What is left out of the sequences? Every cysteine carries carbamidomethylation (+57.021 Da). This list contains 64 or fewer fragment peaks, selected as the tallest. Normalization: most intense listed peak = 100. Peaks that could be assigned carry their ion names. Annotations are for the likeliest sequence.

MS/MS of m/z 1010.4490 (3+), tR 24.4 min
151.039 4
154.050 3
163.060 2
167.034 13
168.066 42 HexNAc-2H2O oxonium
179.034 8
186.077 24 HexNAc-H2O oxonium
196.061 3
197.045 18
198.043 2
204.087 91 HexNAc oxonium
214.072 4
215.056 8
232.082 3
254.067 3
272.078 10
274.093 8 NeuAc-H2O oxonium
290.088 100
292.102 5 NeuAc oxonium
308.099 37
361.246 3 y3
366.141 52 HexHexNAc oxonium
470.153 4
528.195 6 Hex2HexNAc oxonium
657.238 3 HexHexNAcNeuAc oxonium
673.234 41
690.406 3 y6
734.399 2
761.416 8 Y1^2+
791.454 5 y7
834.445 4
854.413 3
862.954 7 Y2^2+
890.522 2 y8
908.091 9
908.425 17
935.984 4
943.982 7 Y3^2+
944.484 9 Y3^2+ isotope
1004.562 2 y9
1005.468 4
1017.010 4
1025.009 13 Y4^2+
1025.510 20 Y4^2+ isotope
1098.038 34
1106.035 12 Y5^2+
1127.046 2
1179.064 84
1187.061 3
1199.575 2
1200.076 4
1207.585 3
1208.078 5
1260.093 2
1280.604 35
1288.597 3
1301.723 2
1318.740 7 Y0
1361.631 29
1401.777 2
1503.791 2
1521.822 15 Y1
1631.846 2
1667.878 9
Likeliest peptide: KWNVTSLETLK with an N-glycan of about 1711 Da, composition not settled [90%]
Measured neutral mass: 3028.325 Da

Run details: Species of origin: Homo sapiens. Recorded for this sample: extract: anti-MSLN affinity-purified shed MSLN, trypsin digest; fraction: fraction 5. Digested with trypsin. Mass spectrometer used: Orbitrap Fusion.